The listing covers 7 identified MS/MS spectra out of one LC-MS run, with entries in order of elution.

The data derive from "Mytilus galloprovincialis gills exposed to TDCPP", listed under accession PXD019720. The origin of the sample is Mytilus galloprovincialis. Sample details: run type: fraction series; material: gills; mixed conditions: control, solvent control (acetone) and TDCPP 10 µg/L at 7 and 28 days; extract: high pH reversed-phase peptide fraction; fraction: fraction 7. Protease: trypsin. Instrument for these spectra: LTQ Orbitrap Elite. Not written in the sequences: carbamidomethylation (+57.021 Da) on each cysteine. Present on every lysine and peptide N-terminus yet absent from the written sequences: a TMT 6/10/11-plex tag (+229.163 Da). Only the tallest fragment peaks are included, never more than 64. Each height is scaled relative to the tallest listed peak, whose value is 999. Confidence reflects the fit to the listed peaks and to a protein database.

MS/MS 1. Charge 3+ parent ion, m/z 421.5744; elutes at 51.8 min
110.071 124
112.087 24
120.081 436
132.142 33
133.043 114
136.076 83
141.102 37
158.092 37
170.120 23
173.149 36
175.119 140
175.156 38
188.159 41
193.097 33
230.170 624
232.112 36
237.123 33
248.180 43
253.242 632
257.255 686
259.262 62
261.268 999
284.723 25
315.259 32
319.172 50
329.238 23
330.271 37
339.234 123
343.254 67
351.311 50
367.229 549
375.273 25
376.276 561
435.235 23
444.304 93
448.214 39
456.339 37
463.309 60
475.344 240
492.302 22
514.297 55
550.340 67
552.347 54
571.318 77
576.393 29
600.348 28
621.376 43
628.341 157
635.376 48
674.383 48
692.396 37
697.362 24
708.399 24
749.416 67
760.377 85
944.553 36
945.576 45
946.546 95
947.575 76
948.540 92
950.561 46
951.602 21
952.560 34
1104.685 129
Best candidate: HFGGCVK
Match confidence: firm, 99%
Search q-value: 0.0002; Neutral mass: 1261.701 Da
Fragment annotation: y1 +K (376.276), y2 +V (475.344), y3 +C (635.376), y4 +G (692.396), y5 +G (749.416), b1 +H (367.229), b2 +F (514.297), b3 +G (571.318), b4 +G (628.341), y4-H2O (674.383), a1 (339.234), a4 (600.348), imm H (110.071), imm F (120.081), imm C(cam) (133.043), cleaved tag (230.170)

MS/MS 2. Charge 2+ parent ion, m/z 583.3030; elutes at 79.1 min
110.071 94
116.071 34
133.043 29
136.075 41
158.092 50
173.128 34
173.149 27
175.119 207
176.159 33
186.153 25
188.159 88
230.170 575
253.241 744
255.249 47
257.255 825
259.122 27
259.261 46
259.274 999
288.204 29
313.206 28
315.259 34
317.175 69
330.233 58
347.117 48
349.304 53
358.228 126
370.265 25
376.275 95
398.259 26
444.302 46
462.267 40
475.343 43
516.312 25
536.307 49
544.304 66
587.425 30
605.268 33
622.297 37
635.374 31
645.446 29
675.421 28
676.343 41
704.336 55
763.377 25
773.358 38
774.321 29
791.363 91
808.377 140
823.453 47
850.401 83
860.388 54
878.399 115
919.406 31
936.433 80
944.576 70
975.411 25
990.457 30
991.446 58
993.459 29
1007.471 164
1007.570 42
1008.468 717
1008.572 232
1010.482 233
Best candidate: QWCSSLR
Match confidence: firm, 99%
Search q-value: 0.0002; Neutral mass: 1164.591 Da
Fragment annotation: y1 +R (175.119), y2 +L (288.204), y4 +SS (462.267), y5 +C (622.297), y6 +W (808.377), b1 +Q (358.228), b2 +W (544.304), b3 +C (704.336), b4 +S (791.363), b5 +S (878.399), y1-NH3 (158.092), y5-NH3 (605.268), b4-H2O (773.358), b5-H2O (860.388), a1 (330.233), a2 (516.312), a3 (676.343), a4 (763.377), a5 (850.401), imm C(cam) (133.043), cleaved tag (230.170)

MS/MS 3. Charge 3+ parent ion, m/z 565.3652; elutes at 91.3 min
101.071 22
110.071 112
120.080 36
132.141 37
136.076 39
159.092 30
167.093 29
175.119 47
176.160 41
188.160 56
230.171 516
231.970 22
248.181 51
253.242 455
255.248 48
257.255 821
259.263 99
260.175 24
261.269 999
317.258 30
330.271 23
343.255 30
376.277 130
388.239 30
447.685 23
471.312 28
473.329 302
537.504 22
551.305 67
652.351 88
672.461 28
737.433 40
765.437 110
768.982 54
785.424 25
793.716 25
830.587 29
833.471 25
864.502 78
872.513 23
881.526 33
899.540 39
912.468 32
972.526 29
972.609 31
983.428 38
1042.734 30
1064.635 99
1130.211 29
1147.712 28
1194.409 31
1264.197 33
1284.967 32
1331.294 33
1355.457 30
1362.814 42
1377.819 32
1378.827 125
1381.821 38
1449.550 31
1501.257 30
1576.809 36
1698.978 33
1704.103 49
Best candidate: GTYTLVKPK
Match confidence: firm, 99%
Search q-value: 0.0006; Neutral mass: 1693.074 Da
Fragment annotation: y1 +K (376.277), y2 +P (473.329), y3 +K (830.587), y5 +LV (1042.734), b2 +GT (388.239), b3 +Y (551.305), b4 +T (652.351), b5 +L (765.437), b6 +V (864.502), imm Y (136.076), cleaved tag (230.171)

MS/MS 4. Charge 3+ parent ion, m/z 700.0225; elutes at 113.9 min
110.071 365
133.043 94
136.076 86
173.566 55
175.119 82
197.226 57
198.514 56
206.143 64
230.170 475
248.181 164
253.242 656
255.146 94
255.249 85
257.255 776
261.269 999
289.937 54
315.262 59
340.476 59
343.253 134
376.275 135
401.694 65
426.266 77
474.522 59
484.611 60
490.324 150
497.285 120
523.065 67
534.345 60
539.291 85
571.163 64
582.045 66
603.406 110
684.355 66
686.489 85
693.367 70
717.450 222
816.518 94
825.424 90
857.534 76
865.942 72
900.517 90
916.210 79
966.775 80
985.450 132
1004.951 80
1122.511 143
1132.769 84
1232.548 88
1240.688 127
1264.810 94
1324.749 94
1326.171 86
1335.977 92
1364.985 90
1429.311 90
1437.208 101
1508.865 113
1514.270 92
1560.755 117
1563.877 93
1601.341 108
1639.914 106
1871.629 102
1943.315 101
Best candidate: IFINVCHCDNVPQPR
Match confidence: firm, 99%
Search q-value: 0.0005; Neutral mass: 2097.046 Da
Fragment annotation: y1 +R (175.119), y4 +PQP (497.285), y7 +DNV (825.424), y8 +C (985.450), y9 +H (1122.511), b1 +I (343.253), b2 +F (490.324), b3 +I (603.406), b4 +N (717.450), b5 +V (816.518), y2-NH3 (255.146), y6-NH3 (693.367), a1 (315.262), imm H (110.071), imm C(cam) (133.043), cleaved tag (230.170)

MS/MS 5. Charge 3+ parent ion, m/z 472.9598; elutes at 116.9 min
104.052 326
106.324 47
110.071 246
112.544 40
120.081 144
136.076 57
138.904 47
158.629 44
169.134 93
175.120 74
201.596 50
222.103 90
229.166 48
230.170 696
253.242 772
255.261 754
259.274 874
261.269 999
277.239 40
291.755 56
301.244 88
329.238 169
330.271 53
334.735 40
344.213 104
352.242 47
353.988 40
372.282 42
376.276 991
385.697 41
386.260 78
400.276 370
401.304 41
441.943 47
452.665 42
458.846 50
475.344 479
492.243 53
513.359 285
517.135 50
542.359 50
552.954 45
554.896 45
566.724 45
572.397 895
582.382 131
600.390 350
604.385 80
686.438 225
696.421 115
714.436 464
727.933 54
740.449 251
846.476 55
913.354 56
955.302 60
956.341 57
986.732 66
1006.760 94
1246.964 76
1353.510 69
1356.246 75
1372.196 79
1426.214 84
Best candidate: VALSNMPVK
Match confidence: firm, 99%
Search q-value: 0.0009; Neutral mass: 1415.858 Da
Fragment annotation: y1 +K (376.276), y2 +V (475.344), y3 +P (572.397), b1 +V (329.238), b2 +A (400.276), b3 +L (513.359), b4 +S (600.390), b5 +N (714.436), b4-H2O (582.382), b5-H2O (696.421), a1 (301.244), a2 (372.282), a5 (686.438), imm M (104.052), cleaved tag (230.170)

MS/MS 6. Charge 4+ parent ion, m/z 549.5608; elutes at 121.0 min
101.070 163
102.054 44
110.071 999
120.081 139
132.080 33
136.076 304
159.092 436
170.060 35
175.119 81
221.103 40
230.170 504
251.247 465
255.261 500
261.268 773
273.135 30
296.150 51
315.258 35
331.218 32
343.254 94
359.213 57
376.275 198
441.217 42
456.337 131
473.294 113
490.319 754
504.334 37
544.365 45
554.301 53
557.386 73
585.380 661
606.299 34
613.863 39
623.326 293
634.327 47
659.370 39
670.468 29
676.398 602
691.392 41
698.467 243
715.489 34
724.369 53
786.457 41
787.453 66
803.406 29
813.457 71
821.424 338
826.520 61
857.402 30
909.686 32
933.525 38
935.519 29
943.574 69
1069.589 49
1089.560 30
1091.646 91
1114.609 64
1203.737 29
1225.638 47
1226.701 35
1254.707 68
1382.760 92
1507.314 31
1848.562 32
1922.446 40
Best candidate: ELKDFYQHWNK
Match confidence: firm, 99%
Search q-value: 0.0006; Neutral mass: 2194.214 Da
Fragment annotation: y1 +K (376.275), y2 +N (490.319), y3 +W (676.398), y4 +H (813.457), b1 +E (359.213), b5 (1091.646), b6 +Y (1254.707), b7 +Q (1382.760), y2-NH3 (473.294), y3-NH3 (659.370), a1 (331.218), imm Q (101.070), imm E (102.054), imm H (110.071), imm F (120.081), imm Y (136.076), imm W (159.092), cleaved tag (230.170)

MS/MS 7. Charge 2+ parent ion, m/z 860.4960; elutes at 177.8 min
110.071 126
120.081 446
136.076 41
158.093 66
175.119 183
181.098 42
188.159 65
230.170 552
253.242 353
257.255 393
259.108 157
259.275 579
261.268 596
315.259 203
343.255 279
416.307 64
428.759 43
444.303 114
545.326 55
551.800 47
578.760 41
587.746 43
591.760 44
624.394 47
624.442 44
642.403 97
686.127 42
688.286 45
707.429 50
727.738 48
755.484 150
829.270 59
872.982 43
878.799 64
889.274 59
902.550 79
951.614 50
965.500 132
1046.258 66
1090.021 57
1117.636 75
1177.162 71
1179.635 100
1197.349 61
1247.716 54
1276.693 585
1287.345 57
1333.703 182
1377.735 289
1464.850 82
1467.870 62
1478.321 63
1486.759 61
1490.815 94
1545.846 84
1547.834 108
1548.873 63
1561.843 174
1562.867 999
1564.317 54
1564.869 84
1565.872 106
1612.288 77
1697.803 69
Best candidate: LTPTIFSQIVSER
Match confidence: firm, 99%
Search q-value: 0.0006; Neutral mass: 1718.977 Da
Fragment annotation: y1 +R (175.119), y8 (965.500), y10 +TI (1179.635), y11 +P (1276.693), y12 +T (1377.735), b1 +L (343.255), b2 +T (444.303), b4 +PT (642.403), b5 +I (755.484), b6 +F (902.550), b8 +SQ (1117.636), b12 (1545.846), y1-NH3 (158.093), b4-H2O (624.394), a1 (315.259), a2 (416.307), imm F (120.081), cleaved tag (230.170)